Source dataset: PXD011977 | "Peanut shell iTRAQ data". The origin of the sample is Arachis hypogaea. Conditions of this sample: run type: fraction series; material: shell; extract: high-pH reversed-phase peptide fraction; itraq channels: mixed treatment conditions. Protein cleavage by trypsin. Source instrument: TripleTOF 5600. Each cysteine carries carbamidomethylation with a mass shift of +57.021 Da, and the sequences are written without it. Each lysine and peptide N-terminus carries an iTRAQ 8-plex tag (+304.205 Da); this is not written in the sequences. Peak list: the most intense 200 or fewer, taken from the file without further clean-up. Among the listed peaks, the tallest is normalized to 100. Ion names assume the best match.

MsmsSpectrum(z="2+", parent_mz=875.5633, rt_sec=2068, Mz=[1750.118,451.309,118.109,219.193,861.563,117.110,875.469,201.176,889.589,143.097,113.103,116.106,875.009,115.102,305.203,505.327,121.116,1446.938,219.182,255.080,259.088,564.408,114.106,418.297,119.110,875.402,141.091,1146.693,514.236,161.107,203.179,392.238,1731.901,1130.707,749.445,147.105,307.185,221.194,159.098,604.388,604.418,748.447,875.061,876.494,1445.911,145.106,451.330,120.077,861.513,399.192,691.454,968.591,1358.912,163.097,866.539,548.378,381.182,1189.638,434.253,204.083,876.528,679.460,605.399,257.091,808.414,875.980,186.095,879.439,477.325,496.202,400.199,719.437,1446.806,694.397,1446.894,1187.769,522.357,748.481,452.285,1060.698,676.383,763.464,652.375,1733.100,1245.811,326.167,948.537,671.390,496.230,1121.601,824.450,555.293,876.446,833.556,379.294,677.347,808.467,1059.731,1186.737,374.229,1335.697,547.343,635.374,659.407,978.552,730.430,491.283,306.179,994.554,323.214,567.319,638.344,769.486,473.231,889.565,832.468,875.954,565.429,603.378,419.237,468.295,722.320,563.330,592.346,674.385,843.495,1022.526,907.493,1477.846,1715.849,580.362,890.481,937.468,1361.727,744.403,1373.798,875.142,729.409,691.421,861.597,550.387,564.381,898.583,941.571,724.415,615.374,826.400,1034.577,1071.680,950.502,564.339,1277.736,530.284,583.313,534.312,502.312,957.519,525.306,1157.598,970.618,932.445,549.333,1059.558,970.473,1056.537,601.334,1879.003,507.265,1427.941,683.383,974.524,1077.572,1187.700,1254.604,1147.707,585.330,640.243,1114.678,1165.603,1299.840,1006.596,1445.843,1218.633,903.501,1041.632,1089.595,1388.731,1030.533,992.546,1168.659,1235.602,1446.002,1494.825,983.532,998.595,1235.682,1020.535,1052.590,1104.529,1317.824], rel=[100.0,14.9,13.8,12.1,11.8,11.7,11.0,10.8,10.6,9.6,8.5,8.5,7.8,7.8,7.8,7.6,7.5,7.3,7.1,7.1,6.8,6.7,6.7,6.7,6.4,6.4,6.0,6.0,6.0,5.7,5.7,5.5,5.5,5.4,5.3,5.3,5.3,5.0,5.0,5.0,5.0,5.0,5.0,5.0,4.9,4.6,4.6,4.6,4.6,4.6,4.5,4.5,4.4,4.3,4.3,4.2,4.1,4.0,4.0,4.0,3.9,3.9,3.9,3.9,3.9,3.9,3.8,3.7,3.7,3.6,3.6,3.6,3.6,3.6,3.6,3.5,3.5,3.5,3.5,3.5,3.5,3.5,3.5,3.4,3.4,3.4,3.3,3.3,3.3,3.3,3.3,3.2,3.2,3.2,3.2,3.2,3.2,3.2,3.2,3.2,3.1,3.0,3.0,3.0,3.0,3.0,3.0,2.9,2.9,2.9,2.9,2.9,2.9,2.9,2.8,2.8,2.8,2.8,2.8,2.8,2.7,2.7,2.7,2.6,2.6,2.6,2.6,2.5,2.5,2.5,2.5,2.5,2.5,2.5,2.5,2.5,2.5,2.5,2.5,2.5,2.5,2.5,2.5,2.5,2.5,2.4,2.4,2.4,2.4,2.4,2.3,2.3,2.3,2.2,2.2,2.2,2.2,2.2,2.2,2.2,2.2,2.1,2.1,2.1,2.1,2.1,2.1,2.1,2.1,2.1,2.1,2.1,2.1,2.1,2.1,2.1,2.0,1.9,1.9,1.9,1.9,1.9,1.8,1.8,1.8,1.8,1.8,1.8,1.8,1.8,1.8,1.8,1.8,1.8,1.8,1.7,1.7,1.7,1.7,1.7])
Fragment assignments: tag reporter 113.103, tag reporter 114.106, tag reporter 115.102, tag reporter 116.106, tag reporter 117.110, tag reporter 118.109, tag reporter 119.110, tag reporter 121.116, b1 392.238, y1 451.309, a2 477.325, b2 505.327, y2 564.408, b3 604.388, b4 691.421, b5-H2O 730.430, b5 748.447, b6 861.513, precursor-H2O^2+ 866.539, y5 889.565, b8 1071.680, y8 1146.693, b9-H2O 1168.659
Suggested sequence: SLVSGLPIDLK
Chance of being right: 0.90
Formula: C66[13C]14H140N18[15N]2O22
Theoretical neutral mass: 1749.0861 Da
Mass error: +14.8 ppm
Explained intensity: 17%
Bonds covered: 9 of 10
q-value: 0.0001
Order not shown by the fragments: P7-I8